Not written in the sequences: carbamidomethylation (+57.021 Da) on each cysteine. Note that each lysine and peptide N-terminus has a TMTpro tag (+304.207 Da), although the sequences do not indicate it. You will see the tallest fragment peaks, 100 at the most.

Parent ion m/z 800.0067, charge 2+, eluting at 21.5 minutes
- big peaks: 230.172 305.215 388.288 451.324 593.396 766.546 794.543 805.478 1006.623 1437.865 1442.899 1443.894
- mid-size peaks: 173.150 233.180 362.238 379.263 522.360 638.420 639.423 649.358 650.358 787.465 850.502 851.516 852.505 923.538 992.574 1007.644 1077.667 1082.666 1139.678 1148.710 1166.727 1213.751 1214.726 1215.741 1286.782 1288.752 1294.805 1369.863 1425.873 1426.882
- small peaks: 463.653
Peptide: GKPDAAK (prob. 0.99)
PTMs: only the fixed ones
Elemental formula: C53[13C]21H126N12[15N]6O19
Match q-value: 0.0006
Observed mass: 1597.999 Da
Order taken from the database: P3-D4
Ions assigned:
  305.215 tag ion
  362.238 b1
  451.324 y1
  522.360 y2
  593.396 y3
  766.546 a2
  787.465 y5-H2O
  794.543 b2
  805.478 y5
  1006.623 b4
  1077.667 b5

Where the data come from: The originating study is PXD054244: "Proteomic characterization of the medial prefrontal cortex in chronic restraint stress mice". Source organism: Mus musculus. The sample: material: medial prefrontal cortex. Cleaved with trypsin. Instrument used: Orbitrap Fusion Lumos.